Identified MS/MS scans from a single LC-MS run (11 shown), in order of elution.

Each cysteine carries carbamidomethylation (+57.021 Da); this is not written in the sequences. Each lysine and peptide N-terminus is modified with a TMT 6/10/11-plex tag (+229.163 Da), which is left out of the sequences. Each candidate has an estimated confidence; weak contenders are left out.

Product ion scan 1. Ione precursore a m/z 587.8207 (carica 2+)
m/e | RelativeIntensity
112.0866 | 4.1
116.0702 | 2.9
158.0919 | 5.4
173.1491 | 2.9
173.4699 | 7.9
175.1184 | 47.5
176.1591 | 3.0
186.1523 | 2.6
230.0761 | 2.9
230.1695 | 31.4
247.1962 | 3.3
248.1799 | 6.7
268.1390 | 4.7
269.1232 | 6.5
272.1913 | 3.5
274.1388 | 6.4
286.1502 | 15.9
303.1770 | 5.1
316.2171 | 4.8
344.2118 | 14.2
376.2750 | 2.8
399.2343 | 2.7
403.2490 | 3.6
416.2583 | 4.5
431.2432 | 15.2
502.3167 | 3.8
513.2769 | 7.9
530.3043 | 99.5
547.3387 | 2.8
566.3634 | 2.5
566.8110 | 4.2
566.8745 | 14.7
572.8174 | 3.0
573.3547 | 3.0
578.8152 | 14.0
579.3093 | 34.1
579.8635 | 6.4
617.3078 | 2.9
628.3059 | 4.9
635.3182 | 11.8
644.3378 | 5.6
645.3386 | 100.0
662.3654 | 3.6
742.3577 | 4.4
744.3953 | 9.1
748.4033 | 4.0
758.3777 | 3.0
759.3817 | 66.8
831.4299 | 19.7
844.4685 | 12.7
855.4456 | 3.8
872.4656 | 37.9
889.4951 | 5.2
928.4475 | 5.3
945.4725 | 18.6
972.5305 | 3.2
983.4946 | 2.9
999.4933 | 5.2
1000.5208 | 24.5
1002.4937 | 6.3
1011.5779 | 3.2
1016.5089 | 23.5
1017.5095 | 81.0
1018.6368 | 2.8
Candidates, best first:
1. NSVDNLQR 99%
Molecular formula: C45[13C]4H84N15[15N]O17
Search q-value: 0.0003
Source protein: Transcription factor domain-containing protein (CTHT_0031020, G0S479)
Protein positions: 547-554
Taxon: Chaetomium thermophilum
Assigned peaks: 645.3386 b4, 759.3817 b5, 175.1184 y1, 872.4656 b6, 579.3093 prec-NH3++, 230.1695 intact tag, 1000.5208 b7, 831.4299 y7, 286.1502 y2-NH3, 431.2432 b2, 344.2118 b1, 578.8152 prec-H2O++, 844.4685 a6, 744.3953 y6, 158.0919 y1-NH3, 303.1770 y2, 628.3059 b4-NH3, 316.2171 a1, 416.2583 y3, 742.3577 b5-NH3, 112.0866 R-NH3 immonium, 502.3167 a3, 855.4456 b6-NH3, 403.2490 a2, 972.5305 a7, 230.0761 internal-DN, 983.4946 b7-NH3, 399.2343 y3-NH3

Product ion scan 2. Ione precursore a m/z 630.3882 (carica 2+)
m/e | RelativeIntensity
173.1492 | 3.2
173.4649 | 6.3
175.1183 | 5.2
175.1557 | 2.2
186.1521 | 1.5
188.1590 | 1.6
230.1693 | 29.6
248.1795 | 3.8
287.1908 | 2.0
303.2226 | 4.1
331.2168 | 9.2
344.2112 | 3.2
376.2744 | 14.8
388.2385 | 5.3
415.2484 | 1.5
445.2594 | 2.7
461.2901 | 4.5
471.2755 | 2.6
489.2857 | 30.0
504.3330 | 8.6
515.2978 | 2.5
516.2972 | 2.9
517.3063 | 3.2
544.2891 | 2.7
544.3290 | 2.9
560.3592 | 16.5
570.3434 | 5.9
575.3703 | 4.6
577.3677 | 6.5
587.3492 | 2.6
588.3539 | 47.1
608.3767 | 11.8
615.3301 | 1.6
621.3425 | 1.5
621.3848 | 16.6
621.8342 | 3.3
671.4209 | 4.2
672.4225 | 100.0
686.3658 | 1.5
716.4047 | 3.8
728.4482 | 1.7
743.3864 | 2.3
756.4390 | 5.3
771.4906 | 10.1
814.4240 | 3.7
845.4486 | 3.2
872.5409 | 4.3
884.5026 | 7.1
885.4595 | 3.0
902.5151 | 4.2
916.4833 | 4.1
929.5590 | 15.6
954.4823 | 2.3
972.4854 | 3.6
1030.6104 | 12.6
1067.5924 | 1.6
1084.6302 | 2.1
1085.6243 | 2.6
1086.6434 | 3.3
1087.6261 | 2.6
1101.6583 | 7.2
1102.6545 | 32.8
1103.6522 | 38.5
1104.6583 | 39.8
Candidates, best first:
1. TGTVPAQK 99%
Molecular formula: C50[13C]8H100N12[15N]2O16
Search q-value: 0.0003
Source protein: Vacuolar-sorting protein SNF7 (CTHT_0052810, G0SDS4)
Protein positions: 179-186
Taxon: Chaetomium thermophilum
Assigned peaks: 672.4225 y4, 588.3539 b4, 489.2857 b3, 230.1693 intact tag, 621.3848 prec-H2O++, 560.3592 a4, 929.5590 y7, 376.2744 y1, 771.4906 y5, 331.2168 b1, 504.3330 y2, 884.5026 b7, 570.3434 b4-H2O, 388.2385 b2, 756.4390 b6, 575.3703 y3, 461.2901 a3, 872.5409 y6, 303.2226 a1, 471.2755 b3-H2O, 728.4482 a6
Further peaks fit a co-eluting peptide: NAEAAGAASIR/2 at m/z 630.35, with 175.1183 y1, 415.2484 b2, 517.3063 y5, 544.2891 b3, 615.3301 b4, 686.3658 b5, 716.4047 y8, 743.3864 b6, 814.4240 b7, 845.4486 y9, 885.4595 b8, 916.4833 y10

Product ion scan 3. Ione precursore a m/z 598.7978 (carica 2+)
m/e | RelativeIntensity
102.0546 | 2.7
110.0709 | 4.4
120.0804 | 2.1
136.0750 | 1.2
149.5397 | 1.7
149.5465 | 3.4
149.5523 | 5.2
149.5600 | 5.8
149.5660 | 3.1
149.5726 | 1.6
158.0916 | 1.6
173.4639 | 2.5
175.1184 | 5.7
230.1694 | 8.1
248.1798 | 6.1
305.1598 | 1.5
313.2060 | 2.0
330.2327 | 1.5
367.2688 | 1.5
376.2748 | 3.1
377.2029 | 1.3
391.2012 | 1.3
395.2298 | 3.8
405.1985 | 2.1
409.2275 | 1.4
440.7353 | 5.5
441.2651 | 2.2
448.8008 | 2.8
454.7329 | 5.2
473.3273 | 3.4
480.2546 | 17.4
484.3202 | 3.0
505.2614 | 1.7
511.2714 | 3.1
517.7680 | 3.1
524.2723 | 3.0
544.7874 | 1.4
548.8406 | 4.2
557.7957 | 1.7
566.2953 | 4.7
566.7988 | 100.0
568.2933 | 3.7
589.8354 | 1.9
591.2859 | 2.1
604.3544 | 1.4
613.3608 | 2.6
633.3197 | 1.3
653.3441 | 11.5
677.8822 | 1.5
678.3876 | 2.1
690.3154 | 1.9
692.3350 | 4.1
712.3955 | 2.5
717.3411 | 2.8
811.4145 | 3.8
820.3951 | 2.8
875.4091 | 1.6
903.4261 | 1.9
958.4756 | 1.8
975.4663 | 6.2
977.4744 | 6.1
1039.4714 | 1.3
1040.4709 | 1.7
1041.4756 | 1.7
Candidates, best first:
1. M(ox)QPDGTFR 90%
Molecular formula: C48[13C]4H82N13[15N]O16S
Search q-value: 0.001
Source protein: RNA helicase (CTHT_0002590, G0RZD6)
Protein positions: 605-612
Taxon: Chaetomium thermophilum
Assigned peaks: 566.7988 prec-CH4SO++, 480.2546 y4, 653.3441 b4-CH4SO, 230.1694 intact tag, 175.1184 y1, 692.3350 y6, 811.4145 b6-CH4SO, 717.3411 b4, 820.3951 y7, 441.2651 b2-CH4SO, 120.0804 F immonium, 958.4756 b7-CH4SO, 505.2614 b2, 875.4091 b6, 158.0916 y1-NH3, 305.1598 y2-NH3, 377.2029 b1

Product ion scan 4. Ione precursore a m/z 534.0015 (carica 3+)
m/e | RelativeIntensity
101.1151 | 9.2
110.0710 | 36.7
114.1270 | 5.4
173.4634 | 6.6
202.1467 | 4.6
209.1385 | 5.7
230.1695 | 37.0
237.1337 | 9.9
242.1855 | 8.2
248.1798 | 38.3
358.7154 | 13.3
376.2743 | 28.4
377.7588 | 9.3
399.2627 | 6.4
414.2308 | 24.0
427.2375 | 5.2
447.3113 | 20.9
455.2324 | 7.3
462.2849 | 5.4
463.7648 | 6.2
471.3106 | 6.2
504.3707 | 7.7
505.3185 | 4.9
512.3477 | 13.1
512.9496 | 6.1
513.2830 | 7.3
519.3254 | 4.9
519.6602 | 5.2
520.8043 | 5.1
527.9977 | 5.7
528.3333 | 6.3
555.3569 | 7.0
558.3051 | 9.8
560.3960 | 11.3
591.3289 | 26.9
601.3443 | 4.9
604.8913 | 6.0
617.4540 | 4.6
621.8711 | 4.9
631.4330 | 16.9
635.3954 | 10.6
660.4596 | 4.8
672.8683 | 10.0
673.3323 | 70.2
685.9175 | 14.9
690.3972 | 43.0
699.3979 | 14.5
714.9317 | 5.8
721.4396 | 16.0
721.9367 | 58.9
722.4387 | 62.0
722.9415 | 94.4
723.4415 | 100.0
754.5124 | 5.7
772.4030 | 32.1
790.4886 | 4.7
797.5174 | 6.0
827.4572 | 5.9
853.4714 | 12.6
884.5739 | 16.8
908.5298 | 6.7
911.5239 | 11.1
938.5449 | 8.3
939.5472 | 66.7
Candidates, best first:
1. TAASRPGVAIAK 99%
Molecular formula: C65[13C]8H128N18[15N]2O19
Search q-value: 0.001
Source protein: Histone H3-like centromeric protein CSE4 (CTHT_0023890, G0S530)
Protein positions: 9-20
Taxon: Chaetomium thermophilum
Assigned peaks: 230.1695 intact tag, 376.2743 y1, 447.3113 y2, 631.4330 y4, 884.5739 y7, 699.3979 b5-NH3, 358.7154 b5++, 853.4714 b7-NH3, 560.3960 y3, 635.3954 y11++, 555.3569 y9-H2O++, 528.3333 prec-H2O+++ 13C, 527.9977 prec-H2O+++, 427.2375 b7-NH3++, 520.8043 b9++

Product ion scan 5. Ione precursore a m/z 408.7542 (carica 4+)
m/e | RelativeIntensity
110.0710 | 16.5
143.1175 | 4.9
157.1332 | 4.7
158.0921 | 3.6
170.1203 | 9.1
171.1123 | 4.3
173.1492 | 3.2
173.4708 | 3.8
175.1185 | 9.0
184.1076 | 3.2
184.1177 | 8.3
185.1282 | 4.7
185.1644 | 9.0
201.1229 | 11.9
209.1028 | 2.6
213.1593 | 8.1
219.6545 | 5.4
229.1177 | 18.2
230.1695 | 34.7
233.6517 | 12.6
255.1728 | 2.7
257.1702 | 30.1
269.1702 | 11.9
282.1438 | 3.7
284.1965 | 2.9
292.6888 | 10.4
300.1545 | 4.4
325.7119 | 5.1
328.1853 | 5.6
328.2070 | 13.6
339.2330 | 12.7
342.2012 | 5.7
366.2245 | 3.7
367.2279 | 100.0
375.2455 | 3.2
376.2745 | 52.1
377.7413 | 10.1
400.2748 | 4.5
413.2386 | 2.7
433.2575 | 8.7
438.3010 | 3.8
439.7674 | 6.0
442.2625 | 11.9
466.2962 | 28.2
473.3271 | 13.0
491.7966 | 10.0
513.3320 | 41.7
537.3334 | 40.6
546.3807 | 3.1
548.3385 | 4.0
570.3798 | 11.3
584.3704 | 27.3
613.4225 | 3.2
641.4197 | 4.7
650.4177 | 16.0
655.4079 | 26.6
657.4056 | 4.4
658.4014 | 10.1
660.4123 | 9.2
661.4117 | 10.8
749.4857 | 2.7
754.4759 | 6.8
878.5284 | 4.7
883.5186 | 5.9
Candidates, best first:
1. HVALVEVAAHK 99%
Molecular formula: C69[13C]8H128N18[15N]2O18
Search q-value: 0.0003
Source protein: Uncharacterized protein (CTHT_0054300, G0SBP4)
Protein positions: 274-284
Taxon: Chaetomium thermophilum
Assigned peaks: 367.2279 b1, 376.2745 y1, 513.3320 y2, 537.3334 b3, 230.1695 intact tag, 257.1702 y2++, 466.2962 b2, 584.3704 y3, 655.4079 y4, 229.1177 internal-VE, 110.0710 H immonium, 650.4177 b4, 328.2070 y4++, 339.2330 a1, 233.6517 b2++, 201.1229 internal-VE-CO, 442.2625 y6++, 269.1702 b3++, 292.6888 y3++, 377.7413 y5++, 491.7966 y7++, 185.1644 internal-LV-CO, 433.2575 y6-H2O++, 184.1177 b1++, 213.1593 internal-LV, 754.4759 y5, 439.7674 b6++, 883.5186 y6, 342.2012 internal-LVE, 328.1853 internal-VEV, 325.7119 b4++, 143.1175 internal-VA-CO, 157.1332 internal-AL-CO, 878.5284 b6, 185.1282 internal-AL, 300.1545 internal-EVA, 171.1123 internal-VA, 548.3385 y8++, 438.3010 a2, 282.1438 internal-EVA-H2O, 375.2455 b5++, 284.1965 internal-VAL, 749.4857 b5, 413.2386 internal-ALVE, 209.1028 internal-AH

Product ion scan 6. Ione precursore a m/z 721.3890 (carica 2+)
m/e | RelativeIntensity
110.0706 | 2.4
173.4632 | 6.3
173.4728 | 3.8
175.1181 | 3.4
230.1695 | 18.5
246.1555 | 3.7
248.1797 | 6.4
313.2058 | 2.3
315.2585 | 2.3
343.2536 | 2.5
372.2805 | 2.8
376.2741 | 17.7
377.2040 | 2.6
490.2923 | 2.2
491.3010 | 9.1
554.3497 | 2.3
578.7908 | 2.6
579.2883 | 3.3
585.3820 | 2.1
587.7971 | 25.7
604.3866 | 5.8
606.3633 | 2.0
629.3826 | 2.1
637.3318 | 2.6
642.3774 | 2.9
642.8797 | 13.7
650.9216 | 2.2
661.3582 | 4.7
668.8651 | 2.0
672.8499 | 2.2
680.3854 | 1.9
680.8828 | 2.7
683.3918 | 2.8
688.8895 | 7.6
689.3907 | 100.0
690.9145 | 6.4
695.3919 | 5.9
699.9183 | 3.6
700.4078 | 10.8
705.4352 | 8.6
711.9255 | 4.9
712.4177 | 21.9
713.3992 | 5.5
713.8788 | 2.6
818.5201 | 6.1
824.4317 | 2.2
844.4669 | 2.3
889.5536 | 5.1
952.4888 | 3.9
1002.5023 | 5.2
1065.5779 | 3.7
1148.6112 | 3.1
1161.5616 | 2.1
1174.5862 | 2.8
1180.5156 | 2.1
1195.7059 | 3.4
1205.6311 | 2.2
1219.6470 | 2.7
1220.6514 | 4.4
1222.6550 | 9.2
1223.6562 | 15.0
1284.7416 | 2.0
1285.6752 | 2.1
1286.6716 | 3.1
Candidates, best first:
1. M(ox)IQEGFDK 90%
Molecular formula: C58[13C]8H106N12[15N]2O19S
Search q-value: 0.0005
Source protein: GTPase-activating protein for-like protein (CTHT_0033600, G0S5U0)
Protein positions: 933-940
Taxon: Chaetomium thermophilum
Assigned peaks: 689.3907 prec-CH4SO++, 230.1695 intact tag, 376.2741 y1, 491.3010 y2, 695.3919 y4, 1002.5023 b7-CH4SO, 952.4888 y6, 1065.5779 y7, 683.3918 b4-CH4SO, 377.2040 b1, 554.3497 b3-CH4SO, 824.4317 y5, 490.2923 b2

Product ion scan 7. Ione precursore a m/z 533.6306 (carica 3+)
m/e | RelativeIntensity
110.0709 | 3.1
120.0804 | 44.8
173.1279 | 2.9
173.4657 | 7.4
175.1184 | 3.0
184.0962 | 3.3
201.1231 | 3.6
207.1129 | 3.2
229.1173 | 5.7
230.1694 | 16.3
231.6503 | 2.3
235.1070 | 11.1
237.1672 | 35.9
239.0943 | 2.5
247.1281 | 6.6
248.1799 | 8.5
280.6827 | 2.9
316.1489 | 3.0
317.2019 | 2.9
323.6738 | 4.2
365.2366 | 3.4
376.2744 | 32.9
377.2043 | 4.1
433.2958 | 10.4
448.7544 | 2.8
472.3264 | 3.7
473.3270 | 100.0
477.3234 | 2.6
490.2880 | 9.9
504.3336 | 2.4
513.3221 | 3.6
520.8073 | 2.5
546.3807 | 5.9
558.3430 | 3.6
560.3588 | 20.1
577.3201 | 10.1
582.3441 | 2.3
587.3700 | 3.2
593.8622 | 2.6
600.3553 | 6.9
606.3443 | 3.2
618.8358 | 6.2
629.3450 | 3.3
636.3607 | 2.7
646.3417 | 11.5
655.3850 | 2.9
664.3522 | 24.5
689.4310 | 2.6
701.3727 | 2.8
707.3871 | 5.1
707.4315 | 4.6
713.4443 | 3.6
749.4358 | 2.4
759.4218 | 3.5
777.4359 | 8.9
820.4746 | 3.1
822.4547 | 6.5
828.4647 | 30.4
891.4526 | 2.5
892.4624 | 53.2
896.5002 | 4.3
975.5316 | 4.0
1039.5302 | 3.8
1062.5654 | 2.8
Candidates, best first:
1. M(ox)ISSIDFSPK 99%
Molecular formula: C66[13C]8H121N13[15N]2O21S
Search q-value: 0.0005
Source protein: Putative dynein intermediate chain protein (CTHT_0056990, G0SCF1)
Protein positions: 294-303
Taxon: Chaetomium thermophilum
Assigned peaks: 473.3270 y2, 892.4624 b6, 120.0804 F immonium, 237.1672 y2++, 376.2744 y1, 828.4647 b6-CH4SO, 664.3522 b4, 560.3588 y3, 230.1694 intact tag, 646.3417 b4-H2O, 235.1070 internal-FS, 577.3201 b3, 490.2880 b2, 777.4359 b5, 600.3553 b4-CH4SO, 822.4547 y5, 229.1173 internal-ID, 707.4315 y4, 377.2043 b1, 975.5316 b7-CH4SO, 1039.5302 b7, 513.3221 b3-CH4SO, 201.1231 internal-IS, 759.4218 b5-H2O, 207.1129 internal-FS-CO, 316.1489 internal-SID, 280.6827 y3++, 173.1279 internal-IS-CO, 1062.5654 b8-CH4SO, 636.3607 a4, 749.4358 a5

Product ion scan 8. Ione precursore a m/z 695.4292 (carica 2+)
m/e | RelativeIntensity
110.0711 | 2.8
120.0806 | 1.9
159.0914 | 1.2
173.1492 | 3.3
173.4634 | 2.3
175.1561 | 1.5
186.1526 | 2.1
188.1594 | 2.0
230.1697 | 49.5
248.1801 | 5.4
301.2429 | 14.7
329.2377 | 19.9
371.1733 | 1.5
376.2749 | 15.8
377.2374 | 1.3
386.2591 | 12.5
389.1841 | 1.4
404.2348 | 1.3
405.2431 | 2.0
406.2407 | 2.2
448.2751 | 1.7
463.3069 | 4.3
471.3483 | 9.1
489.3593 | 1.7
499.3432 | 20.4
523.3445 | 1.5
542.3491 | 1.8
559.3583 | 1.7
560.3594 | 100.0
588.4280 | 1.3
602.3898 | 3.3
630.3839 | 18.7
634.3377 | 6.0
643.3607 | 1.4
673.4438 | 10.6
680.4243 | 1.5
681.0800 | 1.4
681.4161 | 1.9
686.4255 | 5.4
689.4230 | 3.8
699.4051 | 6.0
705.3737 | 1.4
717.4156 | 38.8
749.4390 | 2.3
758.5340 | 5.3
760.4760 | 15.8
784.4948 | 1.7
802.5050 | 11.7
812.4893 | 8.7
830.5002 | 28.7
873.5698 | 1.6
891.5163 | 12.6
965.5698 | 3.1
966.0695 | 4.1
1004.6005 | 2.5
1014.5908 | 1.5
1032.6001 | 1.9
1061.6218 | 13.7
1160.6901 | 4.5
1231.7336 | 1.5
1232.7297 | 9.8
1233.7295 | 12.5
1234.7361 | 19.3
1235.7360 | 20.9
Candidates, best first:
1. VGLMSIPSK 99%
Molecular formula: C57[13C]8H114N12[15N]2O16S
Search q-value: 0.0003
Source protein: Eukaryotic translation initiation factor 3 subunit B (PRT1, G0RXS6)
Protein positions: 392-400
Taxon: Chaetomium thermophilum
Assigned peaks: 560.3594 y3, 230.1697 intact tag, 717.4156 b5, 830.5002 b6, 499.3432 b3, 329.2377 b1, 630.3839 b4, 760.4760 y5, 376.2749 y1, 301.2429 a1, 1061.6218 y8, 891.5163 y6, 386.2591 b2, 802.5050 a6, 673.4438 y4, 471.3483 a3, 812.4893 b6-H2O, 699.4051 b5-H2O, 686.4255 prec-H2O++, 463.3069 y2, 689.4230 a5, 602.3898 a4, 1004.6005 y7, 542.3491 y3-H2O, 1014.5908 b8, 389.1841 internal-GLMS

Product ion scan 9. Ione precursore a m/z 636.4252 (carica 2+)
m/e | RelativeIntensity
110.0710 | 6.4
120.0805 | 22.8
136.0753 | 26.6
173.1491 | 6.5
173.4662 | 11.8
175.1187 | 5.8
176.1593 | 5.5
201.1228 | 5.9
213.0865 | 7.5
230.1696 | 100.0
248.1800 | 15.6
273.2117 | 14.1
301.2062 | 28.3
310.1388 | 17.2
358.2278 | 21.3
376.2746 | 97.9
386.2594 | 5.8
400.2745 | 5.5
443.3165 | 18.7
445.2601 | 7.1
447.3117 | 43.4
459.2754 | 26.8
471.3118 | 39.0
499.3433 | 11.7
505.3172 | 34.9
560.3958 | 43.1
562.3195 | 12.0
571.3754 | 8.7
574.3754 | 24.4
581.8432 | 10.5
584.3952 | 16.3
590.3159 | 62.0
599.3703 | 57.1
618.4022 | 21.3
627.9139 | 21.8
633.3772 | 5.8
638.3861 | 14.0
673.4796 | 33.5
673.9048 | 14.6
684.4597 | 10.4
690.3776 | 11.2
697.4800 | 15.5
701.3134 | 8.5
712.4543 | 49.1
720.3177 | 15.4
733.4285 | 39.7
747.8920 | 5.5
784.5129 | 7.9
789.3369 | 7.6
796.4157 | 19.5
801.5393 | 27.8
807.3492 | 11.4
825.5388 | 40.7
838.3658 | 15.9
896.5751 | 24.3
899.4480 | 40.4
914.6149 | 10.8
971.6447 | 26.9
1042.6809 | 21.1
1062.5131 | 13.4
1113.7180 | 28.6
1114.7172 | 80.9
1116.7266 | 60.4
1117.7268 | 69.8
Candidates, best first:
1. AGLQLLAK 99%
Molecular formula: C53[13C]8H108N12[15N]2O14
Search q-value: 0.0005
Source protein: Protein transport protein sec16 (CTHT_0067660, G0SGV0)
Protein positions: 1436-1443
Taxon: Chaetomium thermophilum
Assigned peaks: 230.1696 intact tag, 376.2746 y1, 599.3703 b4, 712.4543 b5, 447.3117 y2, 560.3958 y3, 825.5388 b6, 471.3118 b3, 673.4796 y4, 301.2062 b1, 801.5393 y5, 971.6447 y7, 896.5751 b7, 627.9139 prec-NH3++, 358.2278 b2, 443.3165 a3, 273.2117 a1, 914.6149 y6, 684.4597 a5, 571.3754 a4, 784.5129 y5-NH3

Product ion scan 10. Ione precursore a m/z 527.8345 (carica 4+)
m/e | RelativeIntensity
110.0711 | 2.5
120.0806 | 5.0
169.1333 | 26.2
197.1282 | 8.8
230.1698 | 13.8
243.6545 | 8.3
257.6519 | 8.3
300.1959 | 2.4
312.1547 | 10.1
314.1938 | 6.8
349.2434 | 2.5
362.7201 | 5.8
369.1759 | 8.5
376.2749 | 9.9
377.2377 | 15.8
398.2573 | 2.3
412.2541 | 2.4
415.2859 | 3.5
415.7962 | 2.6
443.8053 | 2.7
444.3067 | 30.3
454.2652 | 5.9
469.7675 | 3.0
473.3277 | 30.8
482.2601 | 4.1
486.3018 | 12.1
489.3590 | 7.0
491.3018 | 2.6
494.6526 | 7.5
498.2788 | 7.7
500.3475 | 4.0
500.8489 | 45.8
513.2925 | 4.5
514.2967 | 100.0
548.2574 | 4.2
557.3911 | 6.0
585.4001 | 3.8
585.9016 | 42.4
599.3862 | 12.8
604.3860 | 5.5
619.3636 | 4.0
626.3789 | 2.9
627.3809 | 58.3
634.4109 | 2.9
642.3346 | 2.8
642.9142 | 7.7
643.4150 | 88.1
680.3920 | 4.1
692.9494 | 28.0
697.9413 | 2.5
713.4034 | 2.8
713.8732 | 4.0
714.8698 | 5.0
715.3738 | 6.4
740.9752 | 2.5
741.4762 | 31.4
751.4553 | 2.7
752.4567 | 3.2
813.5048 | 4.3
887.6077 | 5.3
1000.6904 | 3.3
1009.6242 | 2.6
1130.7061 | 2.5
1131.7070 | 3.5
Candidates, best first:
1. FHIPVDGILGKPK 99%
Molecular formula: C92[13C]12H169N20[15N]3O22
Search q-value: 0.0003
Source protein: Phosphatidylserine decarboxylase proenzyme 2 (PSD2, G0SDP0)
Protein positions: 927-939
Taxon: Chaetomium thermophilum
Assigned peaks: 514.2967 b2, 643.4150 y8++, 627.3809 b3, 500.8489 y5++, 585.9016 y7++, 741.4762 y10++, 473.3277 y2, 444.3067 y4++, 692.9494 y9++, 169.1333 internal-PV-CO, 377.2377 b1, 230.1698 intact tag, 599.3862 a3, 486.3018 a2, 312.1547 internal-PVD, 376.2749 y1, 197.1282 internal-PV, 369.1759 internal-PVDG, 257.6519 b2++, 498.2788 b7++, 494.6526 y10+++, 314.1938 b3++, 557.3911 y6++, 362.7201 b4++, 887.6077 y4, 120.0806 F immonium, 482.2601 internal-PVDGI, 415.2859 internal-GK, 1000.6904 y5, 469.7675 b6++, 634.4109 y8-H2O++, 415.7962 y3++, 349.2434 a1, 110.0711 H immonium, 412.2541 b5++

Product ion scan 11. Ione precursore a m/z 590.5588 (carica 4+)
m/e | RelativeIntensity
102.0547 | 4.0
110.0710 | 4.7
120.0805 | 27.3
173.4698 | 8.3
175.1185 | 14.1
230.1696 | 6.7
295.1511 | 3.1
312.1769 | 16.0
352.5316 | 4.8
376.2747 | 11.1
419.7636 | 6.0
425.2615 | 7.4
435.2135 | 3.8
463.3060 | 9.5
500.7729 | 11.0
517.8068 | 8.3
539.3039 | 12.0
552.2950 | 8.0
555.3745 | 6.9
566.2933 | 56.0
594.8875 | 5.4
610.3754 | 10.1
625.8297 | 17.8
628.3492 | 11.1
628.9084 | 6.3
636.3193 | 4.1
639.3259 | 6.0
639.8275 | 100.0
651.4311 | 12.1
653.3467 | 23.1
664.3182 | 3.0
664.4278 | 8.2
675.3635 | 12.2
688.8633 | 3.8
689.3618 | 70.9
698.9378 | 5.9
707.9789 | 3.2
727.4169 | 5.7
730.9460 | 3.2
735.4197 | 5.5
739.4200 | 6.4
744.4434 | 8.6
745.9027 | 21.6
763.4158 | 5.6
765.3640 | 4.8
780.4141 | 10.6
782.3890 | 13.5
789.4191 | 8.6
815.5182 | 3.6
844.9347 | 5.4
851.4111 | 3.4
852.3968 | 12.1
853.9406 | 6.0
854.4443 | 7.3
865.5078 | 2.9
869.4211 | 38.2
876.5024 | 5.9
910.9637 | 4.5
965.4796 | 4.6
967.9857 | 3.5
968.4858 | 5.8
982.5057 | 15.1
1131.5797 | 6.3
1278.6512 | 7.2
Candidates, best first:
1. ADRELWMFVLSENNIHR 99%
Molecular formula: C102[13C]4H164N29[15N]O29S
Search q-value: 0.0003
Source protein: Clathrin heavy chain (CTHT_0072960, G0SHQ1)
Protein positions: 959-975
Taxon: Chaetomium thermophilum
Assigned peaks: 639.8275 b8++, 689.3618 b9++, 566.2933 b7++, 869.4211 y7, 120.0805 F immonium, 653.3467 y5, 745.9027 b10++, 312.1769 y2, 982.5057 y8, 175.1185 y1, 782.3890 y6, 852.3968 y7-NH3, 539.3039 y4, 500.7729 b6++, 780.4141 b11-H2O++, 789.4191 b11++, 425.2615 y3, 854.4443 b12++ 13C, 1278.6512 b8, 230.1696 intact tag, 1131.5797 b7, 853.9406 b12++, 968.4858 b14++ 13C, 844.9347 b12-H2O++, 765.3640 y6-NH3, 110.0710 H immonium, 965.4796 y8-NH3, 910.9637 b13++, 636.3193 y5-NH3, 102.0547 E immonium, 435.2135 y7++, 967.9857 b14++, 851.4111 y7-H2O, 295.1511 y2-NH3

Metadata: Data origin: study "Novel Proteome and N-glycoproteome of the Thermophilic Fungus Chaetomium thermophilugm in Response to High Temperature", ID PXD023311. Biological source: Thermochaetoides thermophila. Recorded for this sample: strain: CGMCC 3.17990; material: mycelium; medium: CCM medium; time: 3 days growth; temperature: 30, 50 and 55 °C mixed in one TMT set; fraction: 12. Peptides were generated by digestion with trypsin. MS2 spectra: HCD, acquired on Q Exactive Plus.